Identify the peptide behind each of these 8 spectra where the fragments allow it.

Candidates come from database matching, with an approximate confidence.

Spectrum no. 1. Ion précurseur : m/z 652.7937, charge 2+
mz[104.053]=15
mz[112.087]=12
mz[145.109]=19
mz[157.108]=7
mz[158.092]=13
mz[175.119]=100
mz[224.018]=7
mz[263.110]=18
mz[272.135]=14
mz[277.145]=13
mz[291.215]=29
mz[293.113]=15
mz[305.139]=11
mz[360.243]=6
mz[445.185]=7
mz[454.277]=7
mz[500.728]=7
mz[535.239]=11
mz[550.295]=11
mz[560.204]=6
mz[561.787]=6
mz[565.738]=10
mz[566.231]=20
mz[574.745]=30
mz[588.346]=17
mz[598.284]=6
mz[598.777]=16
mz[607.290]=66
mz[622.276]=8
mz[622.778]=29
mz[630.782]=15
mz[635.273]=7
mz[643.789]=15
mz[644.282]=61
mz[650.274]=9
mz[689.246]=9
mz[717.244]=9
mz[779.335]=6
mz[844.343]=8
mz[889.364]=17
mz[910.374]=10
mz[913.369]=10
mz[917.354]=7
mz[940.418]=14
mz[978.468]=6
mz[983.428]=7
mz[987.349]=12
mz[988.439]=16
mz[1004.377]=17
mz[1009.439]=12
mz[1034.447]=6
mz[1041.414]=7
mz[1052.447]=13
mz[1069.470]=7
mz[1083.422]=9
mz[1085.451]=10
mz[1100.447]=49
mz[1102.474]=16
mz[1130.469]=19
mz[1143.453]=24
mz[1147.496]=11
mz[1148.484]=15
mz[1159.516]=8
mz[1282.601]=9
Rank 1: [iTRAQ4plex]-C[Carbamidomethyl]C[Carbamidomethyl]TESLVNR + a sodium ion in place of a proton (+21.982 Da) (site open)
Conf.: 0.90
Neutral mass: 1303.573 Da
Fragment annotation: y1 (175.119); parent-NH3(2+) (644.282); b8 (1130.469); intact tag (145.109); a6 (889.364); y5 (588.346); a8 (1102.474); parent-H2O(2+) (643.789); y2-NH3 (272.135); y1-NH3 (158.092); a1 (277.145); imm R-NH3 (112.087); b1 (305.139); a4 (689.246); b4 (717.244); y8(2+) (500.728); b6 (917.354); y1-H2O (157.108); y8-NH3 (983.428)

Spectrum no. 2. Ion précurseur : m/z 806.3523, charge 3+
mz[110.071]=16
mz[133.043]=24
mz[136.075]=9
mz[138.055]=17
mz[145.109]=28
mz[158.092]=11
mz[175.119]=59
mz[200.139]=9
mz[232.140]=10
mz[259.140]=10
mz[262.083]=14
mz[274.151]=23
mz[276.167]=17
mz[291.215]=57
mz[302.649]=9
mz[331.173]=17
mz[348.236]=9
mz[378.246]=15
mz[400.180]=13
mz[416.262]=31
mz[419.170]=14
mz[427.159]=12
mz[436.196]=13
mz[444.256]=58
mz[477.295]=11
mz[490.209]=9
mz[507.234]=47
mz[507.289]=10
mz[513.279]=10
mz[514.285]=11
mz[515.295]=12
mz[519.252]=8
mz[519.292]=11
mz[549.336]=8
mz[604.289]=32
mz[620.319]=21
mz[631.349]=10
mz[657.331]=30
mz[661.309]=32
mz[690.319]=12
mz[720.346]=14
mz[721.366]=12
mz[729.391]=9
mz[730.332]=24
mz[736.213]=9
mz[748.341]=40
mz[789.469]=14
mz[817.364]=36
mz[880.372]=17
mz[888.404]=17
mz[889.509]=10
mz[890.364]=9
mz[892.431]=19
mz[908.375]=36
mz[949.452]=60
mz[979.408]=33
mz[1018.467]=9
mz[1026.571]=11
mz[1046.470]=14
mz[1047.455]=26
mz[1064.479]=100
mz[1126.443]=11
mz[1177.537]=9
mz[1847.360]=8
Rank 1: [iTRAQ4plex]-EGIC[Carbamidomethyl]GSC[Carbamidomethyl]AM[Oxidation]NIN[Deamidated]GGNTLAC[Carbamidomethyl]TR
Conf.: 0.90
Calculated monoisotopic mass: 2416.0361 Da
Neutral mass: 2416.035 Da
Fragment annotation: y10 (1064.479); y9 (949.452); y1 (175.119); b3 (444.256); y4 (507.234); b6 (748.341); b7 (908.375); b8 (979.408); b4 (604.289); b5 (661.309); a3 (416.262); intact tag (145.109); y10-NH3 (1047.455); imm C(cam) (133.043); b6-H2O (730.332); b1 (274.151); y5 (620.319); y8 (892.431); a7 (880.372); y2 (276.167); b2 (331.173); internal M[Oxidation]N (262.083); a6 (720.346); y3-NH3 (419.170); y10-H2O (1046.470); y3 (436.196); internal NIN[Deamidated]G (400.180); y6 (721.366); b9 (1126.443); y1-NH3 (158.092); y2-NH3 (259.140); y4-NH3 (490.209); b7-H2O (890.364)

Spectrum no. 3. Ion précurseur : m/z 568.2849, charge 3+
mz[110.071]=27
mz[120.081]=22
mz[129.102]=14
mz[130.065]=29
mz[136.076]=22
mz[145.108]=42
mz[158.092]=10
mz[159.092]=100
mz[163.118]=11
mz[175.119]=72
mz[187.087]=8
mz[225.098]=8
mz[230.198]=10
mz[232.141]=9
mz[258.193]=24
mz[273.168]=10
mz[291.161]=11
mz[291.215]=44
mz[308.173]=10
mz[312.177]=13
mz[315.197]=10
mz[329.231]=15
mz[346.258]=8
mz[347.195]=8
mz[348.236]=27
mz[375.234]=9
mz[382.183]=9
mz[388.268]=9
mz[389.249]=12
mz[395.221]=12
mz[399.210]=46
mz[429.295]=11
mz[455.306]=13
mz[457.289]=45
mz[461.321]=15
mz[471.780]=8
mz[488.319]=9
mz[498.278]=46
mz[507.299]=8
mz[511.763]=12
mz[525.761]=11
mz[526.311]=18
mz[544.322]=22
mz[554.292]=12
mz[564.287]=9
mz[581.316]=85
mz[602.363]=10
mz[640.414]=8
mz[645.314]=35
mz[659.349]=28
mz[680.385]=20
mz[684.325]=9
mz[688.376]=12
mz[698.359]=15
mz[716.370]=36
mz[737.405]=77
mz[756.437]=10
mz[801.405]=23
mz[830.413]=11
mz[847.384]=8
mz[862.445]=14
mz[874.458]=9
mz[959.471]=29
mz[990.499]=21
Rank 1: [iTRAQ4plex]-LAQSN[Deamidated]GWGVM[Oxidation]VSHR
Conf.: 0.99
Calculated monoisotopic mass: 1701.8379 Da
Neutral mass: 1701.833 Da
Fragment annotation: imm W (159.092); y5-CH4SO (581.316); y7-CH4SO (737.405); y1 (175.119); y4 (498.278); y3 (399.210); b3 (457.289); intact tag (145.108); b6 (716.370); y5 (645.314); b8 (959.471); b5 (659.349); imm H (110.071); b1 (258.193); y7 (801.405); b4 (544.322); y6-CH4SO (680.385); b4-H2O (526.311); b2 (329.231); b6-H2O (698.359); y2 (312.177); a6 (688.376); a3 (429.295); y1-NH3 (158.092); a1 (230.198); y3-NH3 (382.183); internal SH (225.098)

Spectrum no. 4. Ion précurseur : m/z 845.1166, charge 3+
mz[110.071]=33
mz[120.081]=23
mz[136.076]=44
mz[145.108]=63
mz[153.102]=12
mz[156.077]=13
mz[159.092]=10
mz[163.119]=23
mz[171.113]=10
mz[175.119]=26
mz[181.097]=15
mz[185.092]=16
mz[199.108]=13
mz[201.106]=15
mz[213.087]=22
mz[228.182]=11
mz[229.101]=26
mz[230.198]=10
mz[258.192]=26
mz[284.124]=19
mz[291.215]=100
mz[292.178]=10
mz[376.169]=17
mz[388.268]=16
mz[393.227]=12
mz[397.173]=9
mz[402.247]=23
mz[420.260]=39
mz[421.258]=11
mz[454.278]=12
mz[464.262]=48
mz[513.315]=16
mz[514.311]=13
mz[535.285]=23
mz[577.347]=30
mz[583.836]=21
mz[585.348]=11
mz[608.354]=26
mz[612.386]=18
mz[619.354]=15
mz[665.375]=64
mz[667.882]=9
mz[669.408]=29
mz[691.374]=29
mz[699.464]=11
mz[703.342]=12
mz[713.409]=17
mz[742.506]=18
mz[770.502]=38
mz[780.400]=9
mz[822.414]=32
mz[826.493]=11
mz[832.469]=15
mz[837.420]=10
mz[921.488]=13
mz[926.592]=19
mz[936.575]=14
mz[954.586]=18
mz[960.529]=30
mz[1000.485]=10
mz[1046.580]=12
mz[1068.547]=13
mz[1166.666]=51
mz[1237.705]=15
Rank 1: [iTRAQ4plex]-RVVVTAPSPDAPMFVMGVN[Deamidated]EK[iTRAQ4plex]
Conf.: 0.99
Calculated monoisotopic mass: 2532.3324 Da
Neutral mass: 2532.328 Da
Fragment annotation: y1 (291.215); intact tag (145.108); b10 (1166.666); y2 (420.260); b6 (770.502); y6 (822.414); y5 (691.374); imm F (120.081); y3 (535.285); y2-H2O (402.247); b10(2+) (583.836); a8 (926.592); internal PDA (284.124); a6 (742.506); b8 (954.586); internal PMF (376.169); b11 (1237.705); b11(2+) (619.354); b8-H2O (936.575); y7 (921.488); y8 (1068.547); b5 (699.464); b12(2+) (667.882); internal PSPD (397.173)

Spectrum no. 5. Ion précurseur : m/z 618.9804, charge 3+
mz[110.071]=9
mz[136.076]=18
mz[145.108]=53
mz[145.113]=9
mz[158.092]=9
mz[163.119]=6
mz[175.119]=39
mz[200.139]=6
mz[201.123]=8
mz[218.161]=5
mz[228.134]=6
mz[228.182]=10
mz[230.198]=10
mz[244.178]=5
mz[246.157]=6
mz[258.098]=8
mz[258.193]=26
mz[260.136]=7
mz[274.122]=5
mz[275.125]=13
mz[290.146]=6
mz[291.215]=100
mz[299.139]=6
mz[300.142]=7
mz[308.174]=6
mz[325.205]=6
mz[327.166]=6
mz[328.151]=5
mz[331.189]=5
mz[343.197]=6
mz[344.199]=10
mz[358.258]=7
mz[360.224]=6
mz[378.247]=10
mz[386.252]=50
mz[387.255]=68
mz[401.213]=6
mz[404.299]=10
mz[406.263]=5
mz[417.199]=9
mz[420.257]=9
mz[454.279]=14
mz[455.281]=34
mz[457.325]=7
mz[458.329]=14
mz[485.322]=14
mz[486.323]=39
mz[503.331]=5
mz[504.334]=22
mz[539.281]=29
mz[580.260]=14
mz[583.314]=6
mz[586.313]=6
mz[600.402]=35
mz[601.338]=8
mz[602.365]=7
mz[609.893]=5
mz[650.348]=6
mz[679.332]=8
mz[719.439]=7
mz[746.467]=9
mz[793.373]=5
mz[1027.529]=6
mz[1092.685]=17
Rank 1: HHAAYVNNLNATEEK[iTRAQ4plex]
Conf.: 0.99
Calculated monoisotopic mass: 1853.9142 Da
Neutral mass: 1853.919 Da
Fragment annotation: y1 (291.215); intact tag (145.108); imm Y (136.076); b5 (580.260); b2 (275.125); imm H (110.071); b4 (417.199); y2 (420.257); b6 (679.332); y4 (650.348); b7 (793.373); b3-H2O (328.151)

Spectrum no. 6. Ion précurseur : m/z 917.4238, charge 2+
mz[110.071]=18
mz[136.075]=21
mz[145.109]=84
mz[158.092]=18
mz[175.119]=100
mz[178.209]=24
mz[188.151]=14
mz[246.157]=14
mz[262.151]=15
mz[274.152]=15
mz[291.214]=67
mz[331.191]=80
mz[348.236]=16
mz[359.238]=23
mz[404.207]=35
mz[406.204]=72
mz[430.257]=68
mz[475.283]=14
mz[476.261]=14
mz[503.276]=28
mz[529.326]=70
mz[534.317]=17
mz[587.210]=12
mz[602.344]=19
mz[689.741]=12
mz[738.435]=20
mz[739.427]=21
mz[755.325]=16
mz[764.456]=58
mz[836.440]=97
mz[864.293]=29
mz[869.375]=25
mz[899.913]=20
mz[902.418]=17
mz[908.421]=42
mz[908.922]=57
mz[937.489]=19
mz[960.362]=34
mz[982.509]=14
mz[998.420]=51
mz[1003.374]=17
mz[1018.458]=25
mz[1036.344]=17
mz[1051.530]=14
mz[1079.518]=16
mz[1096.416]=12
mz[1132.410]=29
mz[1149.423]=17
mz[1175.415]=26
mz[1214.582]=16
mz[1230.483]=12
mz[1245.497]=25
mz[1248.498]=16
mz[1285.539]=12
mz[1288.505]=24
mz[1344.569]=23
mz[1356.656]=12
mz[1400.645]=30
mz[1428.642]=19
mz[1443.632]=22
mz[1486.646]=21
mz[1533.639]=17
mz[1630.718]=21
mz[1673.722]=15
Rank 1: [iTRAQ4plex]-WVVIGDENYGEGSSR with a sodium ion in place of a proton (+21.982 Da); the site is not settled
Conf.: 0.90
Neutral mass: 1832.833 Da
Fragment annotation: y1 (175.119); b6 (836.440); intact tag (145.109); b1 (331.191); y4 (406.204); b3 (529.326); b2 (430.257); parent-NH3(2+) (908.922); y9 (998.420); parent-H2O(2+) (908.421); y11-NH3 (1175.415); y8 (869.375); y12-NH3 (1288.505); y14-NH3 (1486.646); imm Y (136.075); b11 (1428.642); y1-NH3 (158.092); y7 (755.325); b8 (1079.518); y2 (262.151); a8 (1051.530)

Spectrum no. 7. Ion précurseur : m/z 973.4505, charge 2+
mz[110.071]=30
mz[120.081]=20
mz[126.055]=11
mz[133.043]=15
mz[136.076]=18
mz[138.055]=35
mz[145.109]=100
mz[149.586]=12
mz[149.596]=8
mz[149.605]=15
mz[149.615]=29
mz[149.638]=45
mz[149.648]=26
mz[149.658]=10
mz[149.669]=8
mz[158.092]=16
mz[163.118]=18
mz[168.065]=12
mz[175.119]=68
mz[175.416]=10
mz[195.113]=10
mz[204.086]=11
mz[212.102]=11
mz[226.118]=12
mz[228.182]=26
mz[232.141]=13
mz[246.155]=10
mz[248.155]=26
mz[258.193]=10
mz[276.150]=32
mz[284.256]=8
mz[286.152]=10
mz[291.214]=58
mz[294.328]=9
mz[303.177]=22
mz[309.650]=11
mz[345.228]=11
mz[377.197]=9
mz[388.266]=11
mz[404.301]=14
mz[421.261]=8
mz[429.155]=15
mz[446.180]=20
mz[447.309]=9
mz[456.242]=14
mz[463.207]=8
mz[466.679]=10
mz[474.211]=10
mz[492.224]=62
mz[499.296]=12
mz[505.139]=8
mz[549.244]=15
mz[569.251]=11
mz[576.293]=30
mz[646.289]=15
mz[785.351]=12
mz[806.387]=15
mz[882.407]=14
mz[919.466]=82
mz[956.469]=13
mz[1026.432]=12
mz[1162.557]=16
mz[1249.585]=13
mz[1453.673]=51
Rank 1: [iTRAQ4plex]-MTN[Deamidated]GFSGADLTEIC[Carbamidomethyl]QR with an M+1 precursor
Conf.: 0.90
Calculated monoisotopic mass: 1943.8839 Da
Neutral mass: 1944.886 Da (M+1 peak)
Fragment annotation: intact tag (145.109); y7 (919.466); y1 (175.119); b3 (492.224); y13 (1453.673); b1 (276.150); y4 (576.293); a1 (248.155); y2 (303.177); y3-NH3 (446.180); imm F (120.081); y1-NH3 (158.092); y10 (1162.557); imm C(cam) (133.043); b4 (549.244); y6 (806.387); y11 (1249.585); b9 (1026.432); y2-NH3 (286.152); b3-H2O (474.211); b2 (377.197); y3 (463.207)

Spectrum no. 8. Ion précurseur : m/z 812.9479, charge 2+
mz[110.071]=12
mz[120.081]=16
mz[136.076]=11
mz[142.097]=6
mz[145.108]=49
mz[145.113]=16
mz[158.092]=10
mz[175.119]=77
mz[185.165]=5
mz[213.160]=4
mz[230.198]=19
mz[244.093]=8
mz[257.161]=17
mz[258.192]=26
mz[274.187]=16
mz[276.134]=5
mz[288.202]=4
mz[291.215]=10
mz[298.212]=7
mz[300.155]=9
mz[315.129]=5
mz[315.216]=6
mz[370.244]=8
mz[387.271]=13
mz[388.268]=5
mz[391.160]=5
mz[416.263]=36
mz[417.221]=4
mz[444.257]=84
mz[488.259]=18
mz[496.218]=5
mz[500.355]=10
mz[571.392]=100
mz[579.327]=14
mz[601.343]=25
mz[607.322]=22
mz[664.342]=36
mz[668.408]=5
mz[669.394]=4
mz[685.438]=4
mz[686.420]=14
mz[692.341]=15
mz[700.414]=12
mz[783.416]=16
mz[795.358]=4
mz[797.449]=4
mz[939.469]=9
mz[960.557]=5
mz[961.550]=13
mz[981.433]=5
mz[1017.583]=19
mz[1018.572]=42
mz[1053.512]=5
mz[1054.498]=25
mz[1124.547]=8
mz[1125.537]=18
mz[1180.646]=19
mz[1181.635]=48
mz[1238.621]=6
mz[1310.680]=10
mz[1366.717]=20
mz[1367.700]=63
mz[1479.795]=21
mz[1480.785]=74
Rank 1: [iTRAQ4plex]-LGEYGFQN[Deamidated]AILVR
Conf.: 0.50
Alternative assignments: [iTRAQ4plex]-LGEYGFQN[Deamidated]ALIVR (0.50)
I/L variants: identical fragment masses.
Neutral mass: 1623.881 Da
Fragment annotation (best match): y5 (571.392); b3 (444.257); y1 (175.119); y12 (1367.700); intact tag (145.108); y10 (1181.635); y9 (1018.572); b5 (664.342); a3 (416.263); b1 (258.192); b8 (1054.498); b4 (607.322); a1 (230.198); b9 (1125.537); y2-NH3 (257.161); y2 (274.187); imm F (120.081); a4 (579.327); y6 (686.420); y3 (387.271); y8 (961.550); imm Y (136.076); y1-NH3 (158.092); y11 (1310.680); y4 (500.355); internal N[Deamidated]AI (300.155); b7 (939.469); y3-NH3 (370.244); internal QN[Deamidated] (244.093); internal AIL (298.212); b2 (315.216); b10 (1238.621); internal FQ (276.134); internal QN[Deamidated]A (315.129); internal LV-CO (185.165); internal FQN[Deamidated] (391.160); internal YGFQ (496.218); y7-NH3 (797.449); internal LV (213.160); y6-NH3 (669.394)

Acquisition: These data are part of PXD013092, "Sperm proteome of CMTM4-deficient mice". In terms of species, the sample is from Mus musculus. Experimental condition: material: sperm; itraq mix: Cmtm4 knockout and wild type. Peptides were produced with trypsin as the protease. Acquisition was done on Q Exactive.